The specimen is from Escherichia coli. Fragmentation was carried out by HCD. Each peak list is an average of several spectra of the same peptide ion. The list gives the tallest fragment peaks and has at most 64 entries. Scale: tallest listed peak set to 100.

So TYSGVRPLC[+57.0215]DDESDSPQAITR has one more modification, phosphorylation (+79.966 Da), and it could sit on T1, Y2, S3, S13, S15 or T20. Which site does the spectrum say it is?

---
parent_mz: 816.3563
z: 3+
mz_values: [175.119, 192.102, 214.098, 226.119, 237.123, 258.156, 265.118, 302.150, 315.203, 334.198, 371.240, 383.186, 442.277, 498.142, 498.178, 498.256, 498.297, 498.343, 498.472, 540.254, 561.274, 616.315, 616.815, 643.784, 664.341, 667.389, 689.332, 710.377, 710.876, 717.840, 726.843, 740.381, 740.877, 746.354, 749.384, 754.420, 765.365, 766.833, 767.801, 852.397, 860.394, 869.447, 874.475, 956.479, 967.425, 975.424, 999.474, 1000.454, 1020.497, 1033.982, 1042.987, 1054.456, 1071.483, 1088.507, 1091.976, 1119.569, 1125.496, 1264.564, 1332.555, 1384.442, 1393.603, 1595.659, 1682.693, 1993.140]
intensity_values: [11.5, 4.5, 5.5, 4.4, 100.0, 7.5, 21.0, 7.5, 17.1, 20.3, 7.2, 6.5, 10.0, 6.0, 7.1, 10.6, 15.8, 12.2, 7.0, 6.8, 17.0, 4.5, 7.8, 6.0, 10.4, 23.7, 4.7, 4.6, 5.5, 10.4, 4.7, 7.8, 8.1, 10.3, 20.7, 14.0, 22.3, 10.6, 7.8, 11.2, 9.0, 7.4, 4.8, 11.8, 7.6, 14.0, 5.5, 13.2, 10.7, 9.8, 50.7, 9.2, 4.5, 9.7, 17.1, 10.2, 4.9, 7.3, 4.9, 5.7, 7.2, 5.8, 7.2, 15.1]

The modified site is T20, giving TYSGVRPLC[+57.0215]DDESDSPQAIT[+79.9663]R. The site that agrees with y4 at 540.254, y6 at 765.365 and b15 at 1682.693 is T20 and not S15. Take y6 at 765.365, y7 at 852.397 and y8 at 967.425: this evidence fits T20 and not S13. The evidence from b6 at 664.341, y6 at 765.365 and y9 at 1054.456 fits T20 and not S3.

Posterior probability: 99%
Interpreted peaks:
* 175.119 = y1
* 226.119 = int(PQ)
* 237.123 = a2
* 258.156 = y2-H3PO4
* 265.118 = b2
* 334.198 = y6-H3PO4++
* 371.240 = y3-H3PO4
* 383.186 = y6++
* 442.277 = y4-H3PO4
* 540.254 = y4
* 664.341 = b6
* 667.389 = y6-H3PO4
* 754.420 = y7-H3PO4
* 765.365 = y6
* 852.397 = y7
* 869.447 = y8-H3PO4
* 874.475 = b8
* 956.479 = y9-H3PO4
* 967.425 = y8
* 999.474 = y18-H3PO4++
* 1042.987 = y19-H3PO4++
* 1054.456 = y9
* 1091.976 = y19++
* 1264.564 = b11
* 1393.603 = b12
* 1595.659 = b14
* 1682.693 = b15